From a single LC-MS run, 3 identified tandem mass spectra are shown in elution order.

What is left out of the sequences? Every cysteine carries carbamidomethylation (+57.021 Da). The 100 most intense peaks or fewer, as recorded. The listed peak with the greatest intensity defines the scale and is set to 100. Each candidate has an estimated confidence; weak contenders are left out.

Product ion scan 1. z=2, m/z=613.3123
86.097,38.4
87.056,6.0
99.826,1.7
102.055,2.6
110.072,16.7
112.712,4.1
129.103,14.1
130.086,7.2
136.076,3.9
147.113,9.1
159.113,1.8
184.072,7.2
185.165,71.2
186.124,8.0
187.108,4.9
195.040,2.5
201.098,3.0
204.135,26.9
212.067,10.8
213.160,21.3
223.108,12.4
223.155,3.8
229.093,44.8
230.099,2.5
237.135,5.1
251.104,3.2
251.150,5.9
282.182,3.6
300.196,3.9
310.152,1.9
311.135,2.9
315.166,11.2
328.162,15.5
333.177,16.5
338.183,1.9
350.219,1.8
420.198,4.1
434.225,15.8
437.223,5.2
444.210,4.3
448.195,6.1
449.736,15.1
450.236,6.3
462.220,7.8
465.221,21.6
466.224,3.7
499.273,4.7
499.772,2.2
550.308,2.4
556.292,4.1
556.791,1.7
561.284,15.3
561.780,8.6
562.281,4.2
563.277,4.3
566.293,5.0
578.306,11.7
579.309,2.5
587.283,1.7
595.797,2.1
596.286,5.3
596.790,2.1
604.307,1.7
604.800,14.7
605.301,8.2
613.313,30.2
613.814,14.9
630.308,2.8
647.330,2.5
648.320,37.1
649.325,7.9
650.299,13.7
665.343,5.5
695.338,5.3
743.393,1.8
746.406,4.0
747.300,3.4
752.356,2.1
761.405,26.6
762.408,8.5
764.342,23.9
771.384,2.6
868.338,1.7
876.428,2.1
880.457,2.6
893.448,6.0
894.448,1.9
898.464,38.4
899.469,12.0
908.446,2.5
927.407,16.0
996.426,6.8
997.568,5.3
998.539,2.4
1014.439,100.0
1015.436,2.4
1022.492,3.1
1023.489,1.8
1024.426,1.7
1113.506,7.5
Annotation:
| m/z | ion |
|---|---|
| 86.097 | immonium L/I |
| 87.056 | a1 |
| 102.055 | immonium E |
| 110.072 | immonium H |
| 129.103 | y1-H2O |
| 130.086 | y1-NH3 |
| 147.113 | y1 |
| 186.124 | y2-H2O |
| 187.108 | y2-NH3 |
| 201.098 | a2 |
| 204.135 | y2 |
| 212.067 | b2-NH3 |
| 223.155 | int HI-CO |
| 229.093 | b2 |
| 230.099 | b2 13C |
| 237.135 | int VH |
| 251.150 | int HI |
| 310.152 | b3-H2O |
| 311.135 | b3-NH3 |
| 315.166 | y3-H2O |
| 328.162 | b3 |
| 333.177 | y3 |
| 338.183 | int HIS |
| 350.219 | int VHI |
| 437.223 | a4 |
| 444.210 | y4-H2O |
| 448.195 | b4-NH3 |
| 449.736 | y8++ |
| 450.236 | y8++ 13C |
| 462.220 | y4 |
| 465.221 | b4 |
| 466.224 | b4 13C |
| 499.273 | y9++ |
| 499.772 | y9++ 13C |
| 550.308 | a5 |
| 556.292 | y10++ |
| 556.791 | y10++ 13C |
| 561.284 | y5 |
| 578.306 | b5 |
| 579.309 | b5 13C |
| 604.307 | parent-H2O++ |
| 604.800 | parent-NH3++ |
| 605.301 | parent-NH3++ 13C |
| 613.313 | parent++ |
| 613.814 | parent++ 13C |
| 630.308 | y6-H2O |
| 647.330 | b6-H2O |
| 648.320 | y6 |
| 649.325 | y6 13C |
| 665.343 | b6 |
| 743.393 | y7-H2O |
| 761.405 | y7 |
| 762.408 | y7 13C |
| 876.428 | b8-NH3 |
| 880.457 | y8-H2O |
| 893.448 | b8 |
| 894.448 | b8 13C |
| 898.464 | y8 |
| 899.469 | y8 13C |
| 1022.492 | b9 |
| 1023.489 | b9 13C |
Top hit: NNVHISVEEGK
Chance of being right: 99%
Close rivals: none found
Mass error: +0.1 ppm
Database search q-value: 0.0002
Source protein: Putative outer membrane protein (PBR_0630, D8DZM3)
Probable second peptide in the scan: LVSYNSETGEK, 2+, precursor 613.80. Ions: b2 213.160, y4 434.225, y6 650.299, y7 764.342, y8 927.407, y9 1014.439, y10 1113.506

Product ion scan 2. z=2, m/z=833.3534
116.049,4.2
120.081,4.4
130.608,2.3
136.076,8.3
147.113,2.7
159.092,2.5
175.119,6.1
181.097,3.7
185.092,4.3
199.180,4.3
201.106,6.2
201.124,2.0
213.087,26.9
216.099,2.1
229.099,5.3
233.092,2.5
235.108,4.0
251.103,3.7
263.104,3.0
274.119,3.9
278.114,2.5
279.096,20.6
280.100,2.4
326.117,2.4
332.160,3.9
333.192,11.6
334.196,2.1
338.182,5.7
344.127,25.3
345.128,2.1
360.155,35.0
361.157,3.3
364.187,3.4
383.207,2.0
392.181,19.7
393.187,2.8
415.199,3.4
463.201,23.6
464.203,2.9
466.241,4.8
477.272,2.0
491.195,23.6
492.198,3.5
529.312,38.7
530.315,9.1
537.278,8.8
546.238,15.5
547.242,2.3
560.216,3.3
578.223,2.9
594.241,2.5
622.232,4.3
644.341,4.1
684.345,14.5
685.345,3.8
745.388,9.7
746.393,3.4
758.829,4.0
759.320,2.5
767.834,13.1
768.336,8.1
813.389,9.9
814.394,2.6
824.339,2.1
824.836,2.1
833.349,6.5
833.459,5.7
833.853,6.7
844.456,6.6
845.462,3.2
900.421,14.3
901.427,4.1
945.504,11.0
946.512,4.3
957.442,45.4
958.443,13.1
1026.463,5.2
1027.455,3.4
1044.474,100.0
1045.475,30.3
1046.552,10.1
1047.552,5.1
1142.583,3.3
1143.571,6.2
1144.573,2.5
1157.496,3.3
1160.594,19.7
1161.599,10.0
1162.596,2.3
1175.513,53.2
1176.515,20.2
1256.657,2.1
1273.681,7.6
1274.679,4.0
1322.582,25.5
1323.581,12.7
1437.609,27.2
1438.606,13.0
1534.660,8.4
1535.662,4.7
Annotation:
| m/z | ion |
|---|---|
| 120.081 | immonium F |
| 136.076 | immonium Y |
| 175.119 | y1 |
| 185.092 | int PD-CO |
| 201.106 | a2 |
| 213.087 | int PD |
| 229.099 | b2 |
| 235.108 | int DF-CO |
| 263.104 | int DF |
| 326.117 | b3-H2O |
| 338.182 | y2 |
| 344.127 | b3 |
| 345.128 | b3 13C |
| 360.155 | int PDF |
| 361.157 | int PDF 13C |
| 463.201 | a4 |
| 464.203 | a4 13C |
| 466.241 | y3 |
| 491.195 | b4 |
| 492.198 | b4 13C |
| 537.278 | y4 |
| 594.241 | a5 |
| 622.232 | b5 |
| 684.345 | y5 |
| 685.345 | y5 13C |
| 758.829 | y13-H2O++ |
| 759.320 | y13-NH3++ |
| 767.834 | y13++ |
| 768.336 | y13++ 13C |
| 813.389 | y6 |
| 814.394 | y6 13C |
| 833.349 | parent++ |
| 833.853 | parent++ 13C |
| 900.421 | y7 |
| 901.427 | y7 13C |
| 957.442 | y8 |
| 958.443 | y8 13C |
| 1026.463 | y9-H2O |
| 1044.474 | y9 |
| 1045.475 | y9 13C |
| 1157.496 | y10-H2O |
| 1175.513 | y10 |
| 1176.515 | y10 13C |
| 1322.582 | y11 |
| 1323.581 | y11 13C |
| 1437.609 | y12 |
| 1438.606 | y12 13C |
| 1534.660 | y13 |
| 1535.662 | y13 13C |
Top hit: MPDFMSGSEFAQYR
Chance of being right: 99%
Close rivals: none found
Mass error: -2.4 ppm
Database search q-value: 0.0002
Source protein: Outer membrane protein (PBR_0732, D8DT53)
Probable second peptide in the scan: YDIINTTVTDPVWK, 2+, precursor 832.93. Ions: y1 147.113, b2 279.096, y2 333.192, b3 392.181, y4 529.312, y5 644.341, y6 745.388, y7 844.456, y8 945.504, y9 1046.552, y10 1160.594, y11 1273.681

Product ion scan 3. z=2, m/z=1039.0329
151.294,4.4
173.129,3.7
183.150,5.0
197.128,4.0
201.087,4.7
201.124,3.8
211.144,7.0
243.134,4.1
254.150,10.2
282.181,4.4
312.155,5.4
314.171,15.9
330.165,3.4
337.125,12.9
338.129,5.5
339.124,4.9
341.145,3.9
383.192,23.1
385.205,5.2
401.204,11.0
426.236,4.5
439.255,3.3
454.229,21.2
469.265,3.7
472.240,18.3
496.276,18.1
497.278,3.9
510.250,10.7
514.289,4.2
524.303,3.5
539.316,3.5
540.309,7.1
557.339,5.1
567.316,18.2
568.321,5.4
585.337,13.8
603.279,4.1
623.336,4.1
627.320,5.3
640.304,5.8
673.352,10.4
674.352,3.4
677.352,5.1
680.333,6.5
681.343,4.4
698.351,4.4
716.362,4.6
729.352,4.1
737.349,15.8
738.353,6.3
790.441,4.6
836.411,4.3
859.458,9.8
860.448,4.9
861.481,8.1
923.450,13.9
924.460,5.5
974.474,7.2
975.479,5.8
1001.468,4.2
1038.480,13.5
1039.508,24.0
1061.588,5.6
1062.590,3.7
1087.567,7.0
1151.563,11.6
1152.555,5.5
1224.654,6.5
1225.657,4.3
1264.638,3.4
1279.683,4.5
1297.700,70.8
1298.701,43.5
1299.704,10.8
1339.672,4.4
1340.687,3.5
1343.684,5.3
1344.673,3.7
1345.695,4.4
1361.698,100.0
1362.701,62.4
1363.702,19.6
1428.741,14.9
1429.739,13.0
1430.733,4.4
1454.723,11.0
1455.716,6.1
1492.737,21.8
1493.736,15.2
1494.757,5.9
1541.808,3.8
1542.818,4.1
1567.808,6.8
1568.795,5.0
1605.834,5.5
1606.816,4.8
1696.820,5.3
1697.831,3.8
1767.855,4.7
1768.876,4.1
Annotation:
| m/z | ion |
|---|---|
| 254.150 | b3-H2O |
| 312.155 | int SIE-H2O |
| 314.171 | int IEA |
| 330.165 | int SIE |
| 383.192 | b4-H2O |
| 401.204 | b4 |
| 439.255 | int PIID |
| 454.229 | b5-H2O |
| 472.240 | b5 |
| 567.316 | b6-H2O |
| 568.321 | b6-H2O 13C |
| 673.352 | y7-CH4SO |
| 674.352 | y7-CH4SO 13C |
| 680.333 | y6 |
| 698.351 | b7-H2O |
| 716.362 | b7 |
| 737.349 | y7 |
| 738.353 | y7 13C |
| 836.411 | y8 |
| 923.450 | y9 |
| 924.460 | y9 13C |
| 974.474 | y10-CH4SO |
| 975.479 | y10-CH4SO 13C |
| 1087.567 | y11-CH4SO |
| 1151.563 | y11 |
| 1264.638 | y12 |
| 1297.700 | y13-CH4SO |
| 1298.701 | y13-CH4SO 13C |
| 1299.704 | y13-CH4SO 13C2 |
| 1343.684 | y13-H2O |
| 1361.698 | y13 |
| 1362.701 | y13 13C |
| 1363.702 | y13 13C2 |
| 1428.741 | y14-CH4SO |
| 1429.739 | y14-CH4SO 13C |
| 1430.733 | y14-CH4SO 13C2 |
| 1492.737 | y14 |
| 1493.736 | y14 13C |
| 1605.834 | y15 |
Top hit: ASIEALMPIIDSVGGM(ox)DTIK
Chance of being right: 99%
Close rivals: none found
Mass error: +1.4 ppm
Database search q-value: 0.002
Source protein: Glucokinase (glcK, D8DZL8)
Probable second peptide in the scan: VPLAELDDYSIALSSITGGR, 2+, precursor 1039.03. Ions: b2 197.128, y7 677.352, y8 790.441, y9 861.481, y11 1061.588, y12 1224.654

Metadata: The sample material stems from Segatella baroniae B14. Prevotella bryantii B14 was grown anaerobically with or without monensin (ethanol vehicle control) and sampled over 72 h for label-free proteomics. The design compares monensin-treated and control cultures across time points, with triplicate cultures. Sample details: strain: B14; material: cells; medium: M2-B. Digestion: trypsin. MS/MS on Q Exactive HF, fragmentation by HCD.